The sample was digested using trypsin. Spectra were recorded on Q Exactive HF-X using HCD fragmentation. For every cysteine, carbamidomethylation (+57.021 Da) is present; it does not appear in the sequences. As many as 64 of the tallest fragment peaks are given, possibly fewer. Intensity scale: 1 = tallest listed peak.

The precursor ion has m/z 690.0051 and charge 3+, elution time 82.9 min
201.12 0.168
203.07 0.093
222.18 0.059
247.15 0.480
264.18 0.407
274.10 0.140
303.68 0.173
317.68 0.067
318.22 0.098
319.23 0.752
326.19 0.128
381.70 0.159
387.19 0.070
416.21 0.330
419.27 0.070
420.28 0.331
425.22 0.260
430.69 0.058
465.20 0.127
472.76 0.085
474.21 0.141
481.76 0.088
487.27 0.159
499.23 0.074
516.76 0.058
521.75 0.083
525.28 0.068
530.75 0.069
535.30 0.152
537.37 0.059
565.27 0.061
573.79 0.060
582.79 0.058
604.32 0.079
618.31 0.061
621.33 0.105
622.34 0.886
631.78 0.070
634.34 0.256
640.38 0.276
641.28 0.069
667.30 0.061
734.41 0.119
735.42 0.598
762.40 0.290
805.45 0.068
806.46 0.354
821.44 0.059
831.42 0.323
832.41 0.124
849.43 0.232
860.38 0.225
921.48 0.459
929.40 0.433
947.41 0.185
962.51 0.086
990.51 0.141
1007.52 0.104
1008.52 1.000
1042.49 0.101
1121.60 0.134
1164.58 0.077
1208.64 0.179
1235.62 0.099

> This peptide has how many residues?
It contains 19 residues.

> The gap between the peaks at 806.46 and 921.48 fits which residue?
The spacing comes out at 115.02. That corresponds to aspartate (D), residue mass 115.03.

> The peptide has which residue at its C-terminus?
It is lysine (K).

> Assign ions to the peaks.
- 222.18: y2
- 319.23: y3
- 420.28: y4
- 535.30: y5
- 622.34: y6
- 735.42: y7
- 806.46: y8
- 921.48: y9
- 1008.52: y10
- 1121.60: y11
- 1208.64: y12
- 264.18: b2
- 860.38: b7
- 430.69: b7++
- 947.41: b8
- 474.21: b8++
- 530.75: b9++
- 631.78: b11++
- 667.30: b12++
- 604.32: y6-H2O
- 990.51: y10-H2O
- 247.15: b2-NH3
- 487.27: b5-H3PO4
- 634.34: b6-H3PO4
- 317.68: b6-H3PO4++
- 762.40: b7-H3PO4
- 381.70: b7-H3PO4++
- 849.43: b8-H3PO4
- 929.40: b8-H2O
- 425.22: b8-H3PO4++
- 465.20: b8-H2O++
- 962.51: b9-H3PO4
- 481.76: b9-H3PO4++
- 521.75: b9-H2O++
- 525.28: b10-H3PO4++
- 1164.58: b11-H3PO4
- 582.79: b11-H3PO4++
- 1235.62: b12-H3PO4
- 618.31: b12-H3PO4++
- 201.12: int(SL)
- 203.07: int(SD)
- 274.10: int(SDA)
- 387.19: int(LSDA)
- 416.21: int(QSLS)

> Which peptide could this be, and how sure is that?
TR(+6)PGS(ph)FQSLSDALSDTPAK(+4) (prob. 0.99)

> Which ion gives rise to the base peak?
The m/z 1008.52 peak is y10, meaning the last 10 residues (SDALSDTPAK), charge 1+.

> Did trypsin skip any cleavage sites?
The peptide contains none.

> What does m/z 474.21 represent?
m/z 474.21 represents b8++, namely the first 8 residues (TRPGSFQS), charge 2+.

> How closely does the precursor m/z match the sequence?
The theoretical value, m/z 690.0046, yields a relative error of +0.8 ppm.